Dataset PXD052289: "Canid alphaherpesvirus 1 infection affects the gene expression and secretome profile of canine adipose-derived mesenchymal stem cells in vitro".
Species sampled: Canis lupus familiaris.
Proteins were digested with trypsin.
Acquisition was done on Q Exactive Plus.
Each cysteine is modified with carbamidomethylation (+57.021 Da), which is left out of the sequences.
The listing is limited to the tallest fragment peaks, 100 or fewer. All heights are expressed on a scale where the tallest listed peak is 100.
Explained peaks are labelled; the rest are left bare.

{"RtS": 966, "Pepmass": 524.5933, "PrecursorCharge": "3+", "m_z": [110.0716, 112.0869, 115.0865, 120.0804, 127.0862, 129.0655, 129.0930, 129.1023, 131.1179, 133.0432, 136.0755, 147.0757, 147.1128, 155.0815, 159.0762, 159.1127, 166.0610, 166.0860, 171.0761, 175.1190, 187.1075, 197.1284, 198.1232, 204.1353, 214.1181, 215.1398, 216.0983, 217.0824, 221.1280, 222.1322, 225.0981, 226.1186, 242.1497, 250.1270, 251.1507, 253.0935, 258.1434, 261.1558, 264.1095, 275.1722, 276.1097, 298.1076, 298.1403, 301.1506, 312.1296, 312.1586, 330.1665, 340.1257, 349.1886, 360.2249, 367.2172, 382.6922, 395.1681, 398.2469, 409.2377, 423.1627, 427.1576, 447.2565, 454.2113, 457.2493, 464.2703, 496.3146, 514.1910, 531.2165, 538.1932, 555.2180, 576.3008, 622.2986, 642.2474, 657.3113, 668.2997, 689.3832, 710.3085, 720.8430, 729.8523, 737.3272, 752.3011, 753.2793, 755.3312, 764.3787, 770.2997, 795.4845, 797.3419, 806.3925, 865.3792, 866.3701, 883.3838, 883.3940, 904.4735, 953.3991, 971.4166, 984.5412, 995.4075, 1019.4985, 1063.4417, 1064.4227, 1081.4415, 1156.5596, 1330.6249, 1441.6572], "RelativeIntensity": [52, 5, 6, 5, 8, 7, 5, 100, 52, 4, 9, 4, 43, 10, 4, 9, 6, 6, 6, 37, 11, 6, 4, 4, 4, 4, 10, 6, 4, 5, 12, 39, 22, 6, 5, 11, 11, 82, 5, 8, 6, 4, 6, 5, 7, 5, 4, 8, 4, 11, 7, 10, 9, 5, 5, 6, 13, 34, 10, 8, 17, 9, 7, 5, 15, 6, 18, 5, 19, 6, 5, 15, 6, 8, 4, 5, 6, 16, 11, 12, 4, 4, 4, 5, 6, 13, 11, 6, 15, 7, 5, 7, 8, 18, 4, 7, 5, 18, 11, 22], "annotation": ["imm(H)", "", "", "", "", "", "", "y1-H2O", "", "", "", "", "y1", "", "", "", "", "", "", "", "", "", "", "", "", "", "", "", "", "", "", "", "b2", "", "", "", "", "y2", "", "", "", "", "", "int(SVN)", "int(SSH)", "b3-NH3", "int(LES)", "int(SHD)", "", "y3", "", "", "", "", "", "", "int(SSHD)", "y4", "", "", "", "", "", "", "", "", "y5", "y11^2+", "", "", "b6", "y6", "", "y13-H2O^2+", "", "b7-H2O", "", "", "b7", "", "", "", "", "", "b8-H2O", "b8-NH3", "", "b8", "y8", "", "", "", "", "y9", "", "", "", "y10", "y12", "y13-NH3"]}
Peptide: IQSSHDSQLESVNK [0.99]
PTMs: none
Theoretical neutral mass: 1570.7587 Da
Intensity explained: 48%
Source protein: Golgi membrane protein 1 (GOLM1, A0A8P0N4I4)
Protein positions: 98-111
Precursor neutral mass: 1570.758 Da
Order not shown by the fragments: I1-Q2